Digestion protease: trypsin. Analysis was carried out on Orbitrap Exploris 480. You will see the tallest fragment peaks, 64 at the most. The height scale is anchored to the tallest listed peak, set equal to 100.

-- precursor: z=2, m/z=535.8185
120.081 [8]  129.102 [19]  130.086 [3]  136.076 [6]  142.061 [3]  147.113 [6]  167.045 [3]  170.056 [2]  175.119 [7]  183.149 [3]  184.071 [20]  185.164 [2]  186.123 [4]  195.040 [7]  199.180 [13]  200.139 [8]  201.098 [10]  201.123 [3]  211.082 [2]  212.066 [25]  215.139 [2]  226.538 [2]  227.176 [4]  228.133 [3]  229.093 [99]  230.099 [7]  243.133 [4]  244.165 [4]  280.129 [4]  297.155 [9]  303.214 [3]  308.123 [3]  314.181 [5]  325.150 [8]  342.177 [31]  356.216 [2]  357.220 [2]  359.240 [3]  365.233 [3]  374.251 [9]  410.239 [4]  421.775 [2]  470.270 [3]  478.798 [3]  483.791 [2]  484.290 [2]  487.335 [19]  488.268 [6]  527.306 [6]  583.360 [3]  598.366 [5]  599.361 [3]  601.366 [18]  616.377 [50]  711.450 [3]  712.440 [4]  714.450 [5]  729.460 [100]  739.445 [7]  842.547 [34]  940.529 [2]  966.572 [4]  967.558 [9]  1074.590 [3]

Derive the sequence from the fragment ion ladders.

The precursor at m/z 535.8185, charge 2+, has a neutral mass of 1069.622 Da.

Starting from water plus a proton (19.018), the y series reads from the C-terminus:
y1 147.113: +128.095 = K
y2 303.214: +156.101 = R
y3 374.251: +71.037 = A
y4 487.335: +113.084 = L/I
y5 616.377: +129.042 = E
y6 729.460: +113.083 = L/I
y7 842.547: +113.087 = L/I
The whole peptide (MH+) lies 228.08 above the last y ion, matching possibly M + P, or N + N

Starting from a proton (1.007), the b series reads from the N-terminus:
b2 229.093: +228.086 = possibly M + P, or N + N
b3 342.177: +113.084 = L/I

From these steps alone: <gap 228.086>LLELARK. L = Leu or Ile.

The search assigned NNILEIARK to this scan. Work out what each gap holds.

Gap 228.086 -> NN (228.086)
Peptide mass: 1069.624 Da (calculated).

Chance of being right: 0.99
Fragment assignments:
- y1-H2O, 129.102
- y1-NH3, 130.086
- y1, 147.113
- internal IL-CO, 199.180
- internal NI-CO, 200.139
- a2, 201.098
- b2-H2O, 211.082
- b2-NH3, 212.066
- internal LE-CO, 215.139
- internal IL, 227.176
- internal NI, 228.133
- b2, 229.093
- internal LE, 243.133
- y2, 303.214
- a3, 314.181
- b3-NH3, 325.150
- b3, 342.177
- internal ILE, 356.216
- y3-NH3, 357.220
- y6++, 365.233
- y3, 374.251
- y7++, 421.775
- internal EIAR, 470.270
- y8++, 478.798
- y4, 487.335
- p-NH3++, 527.306
- y5-H2O, 598.366
- y5, 616.377
- y6-H2O, 711.450
- y6-NH3, 712.440
- y6, 729.460
- y7, 842.547